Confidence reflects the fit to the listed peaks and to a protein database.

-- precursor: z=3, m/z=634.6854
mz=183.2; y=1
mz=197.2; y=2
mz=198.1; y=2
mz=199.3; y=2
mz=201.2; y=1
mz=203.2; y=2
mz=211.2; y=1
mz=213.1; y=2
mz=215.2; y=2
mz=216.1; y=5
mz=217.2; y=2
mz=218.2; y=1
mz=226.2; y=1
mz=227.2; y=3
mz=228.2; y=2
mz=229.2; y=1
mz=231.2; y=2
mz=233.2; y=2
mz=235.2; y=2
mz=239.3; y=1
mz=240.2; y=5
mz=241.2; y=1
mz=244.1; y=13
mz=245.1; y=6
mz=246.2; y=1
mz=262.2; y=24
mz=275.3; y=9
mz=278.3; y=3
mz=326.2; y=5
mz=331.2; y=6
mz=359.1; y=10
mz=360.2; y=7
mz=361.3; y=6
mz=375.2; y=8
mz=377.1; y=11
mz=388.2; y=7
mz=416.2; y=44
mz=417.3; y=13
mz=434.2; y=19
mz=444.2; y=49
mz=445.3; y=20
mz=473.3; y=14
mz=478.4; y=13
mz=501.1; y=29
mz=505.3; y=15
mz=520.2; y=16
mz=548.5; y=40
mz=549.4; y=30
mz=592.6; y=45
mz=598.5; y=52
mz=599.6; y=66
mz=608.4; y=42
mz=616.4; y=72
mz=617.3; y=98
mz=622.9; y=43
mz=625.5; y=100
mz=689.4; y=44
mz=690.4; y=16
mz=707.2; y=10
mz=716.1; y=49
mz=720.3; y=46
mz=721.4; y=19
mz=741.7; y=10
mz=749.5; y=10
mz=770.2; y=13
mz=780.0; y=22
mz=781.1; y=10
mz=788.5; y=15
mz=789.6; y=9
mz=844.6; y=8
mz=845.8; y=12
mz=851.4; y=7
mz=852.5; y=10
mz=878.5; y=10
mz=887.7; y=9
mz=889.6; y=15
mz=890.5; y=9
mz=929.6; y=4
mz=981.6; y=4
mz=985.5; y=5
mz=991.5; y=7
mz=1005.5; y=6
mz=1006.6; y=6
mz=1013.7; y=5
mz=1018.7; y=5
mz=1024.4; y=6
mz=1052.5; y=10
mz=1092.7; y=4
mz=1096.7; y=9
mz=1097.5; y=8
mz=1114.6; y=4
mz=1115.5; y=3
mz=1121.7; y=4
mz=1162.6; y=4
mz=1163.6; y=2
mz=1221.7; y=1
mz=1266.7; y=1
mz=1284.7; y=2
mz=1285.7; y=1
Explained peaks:
mz,ion
275.3,y2 +KK
505.3,y4 +TE
689.4,y6 +AL
788.5,y7 +V
889.6,y8 +T
1018.7,y9 +E
716.1,y13^2
780.0,y14^2 +K
844.6,y15^2 +E
1013.7,b9
1114.6,b10 +T
1284.7,b12 +VA
878.5,b16^2
326.2,b3-H2O
1096.7,b10-H2O
598.5,b11-H2O^2
690.4,y6 iso1
789.6,y7 iso1
890.5,y8 iso1
1097.5,b10-H2O iso1
1115.5,b10 iso1
1285.7,b12 iso1
Suggested sequence: [Acetyl]-ATEKPITTETVALTEKK (confidence 99%)
Mods: acetylation on the N-terminus | Precursor mass error: -0.7 ppm | Cleavages seen: 11 of 16 | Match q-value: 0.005 | Neutral mass: 1901.034 Da | Order not shown by the fragments: A1-T2, P5-T8, T14-E15

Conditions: The sample was prepared from Arabidopsis thaliana. Peptides were generated by digestion with trypsin. Note that the instrument was LTQ Orbitrap Velos. Fragment masses are of low resolution, good to about 0.5 m/z.